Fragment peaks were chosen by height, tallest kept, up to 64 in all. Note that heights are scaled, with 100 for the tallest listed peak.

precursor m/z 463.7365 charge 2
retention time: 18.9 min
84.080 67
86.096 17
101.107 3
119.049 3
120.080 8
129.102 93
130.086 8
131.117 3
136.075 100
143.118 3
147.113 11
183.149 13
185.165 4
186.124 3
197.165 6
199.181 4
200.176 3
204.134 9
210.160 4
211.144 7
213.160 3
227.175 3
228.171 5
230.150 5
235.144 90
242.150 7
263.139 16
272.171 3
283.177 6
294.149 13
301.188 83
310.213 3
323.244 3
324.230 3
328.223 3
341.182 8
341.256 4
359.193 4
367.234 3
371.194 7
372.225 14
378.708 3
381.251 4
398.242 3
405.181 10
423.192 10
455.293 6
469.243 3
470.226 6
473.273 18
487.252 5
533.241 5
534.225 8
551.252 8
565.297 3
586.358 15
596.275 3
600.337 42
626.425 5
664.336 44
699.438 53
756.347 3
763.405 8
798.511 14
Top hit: YVLQEM[+15.9949]K (confidence 0.99)
Modifications: oxidation on M6 | Chemical formula: C41H67N9O13S | Monoisotopic mass: 925.4579 Da | Intensity explained: 61% | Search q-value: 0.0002
Matched peaks:
84.080 67 <imm(K-NH3)>
86.096 17 <imm(L/I)>
101.107 3 <imm(K)>
119.049 3 <none>
120.080 8 <none>
129.102 93 <y1-H2O>
130.086 8 <y1-NH3>
131.117 3 <none>
136.075 100 <imm(Y)>
143.118 3 <none>
147.113 11 <y1>
183.149 13 <none>
185.165 4 <none>
186.124 3 <none>
197.165 6 <none>
199.181 4 <none>
200.176 3 <none>
204.134 9 <none>
210.160 4 <none>
211.144 7 <none>
213.160 3 <none>
227.175 3 <none>
228.171 5 <none>
230.150 5 <y2-CH4SO>
235.144 90 <a2>
242.150 7 <none>
263.139 16 <b2>
272.171 3 <none>
283.177 6 <none>
294.149 13 <y2>
301.188 83 <none>
310.213 3 <none>
323.244 3 <none>
324.230 3 <none>
328.223 3 <none>
341.182 8 <none>
341.256 4 <none>
359.193 4 <y3-CH4SO>
367.234 3 <none>
371.194 7 <int. LQE>
372.225 14 <none>
378.708 3 <none>
381.251 4 <none>
398.242 3 <none>
405.181 10 <y3-H2O>
423.192 10 <y3>
455.293 6 <none>
469.243 3 <none>
470.226 6 <none>
473.273 18 <none>
487.252 5 <b4-NH3>
533.241 5 <y4-H2O>
534.225 8 <y4-NH3>
551.252 8 <y4>
565.297 3 <none>
586.358 15 <none>
596.275 3 <none>
600.337 42 <y5-CH4SO>
626.425 5 <none>
664.336 44 <y5>
699.438 53 <none>
756.347 3 <none>
763.405 8 <y6>
798.511 14 <none>
Another precursor seems to contribute: KVLITAPGK/2 at m/z 463.81, with y2 204.134, b2 228.171, y3 301.188, b3 341.256, y4 372.225, y5 473.273, y6 586.358, b6 626.425, y7 699.438, y8 798.511

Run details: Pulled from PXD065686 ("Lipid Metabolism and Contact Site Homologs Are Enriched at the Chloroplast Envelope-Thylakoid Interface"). The biological source of the sample is Lathyrus oleraceus. Sample details: material: chloroplast membrane fraction; extract: sucrose gradient membrane fraction, in-gel tryptic digest. Digestion enzyme: trypsin. The mass spectrometer was Orbitrap Eclipse.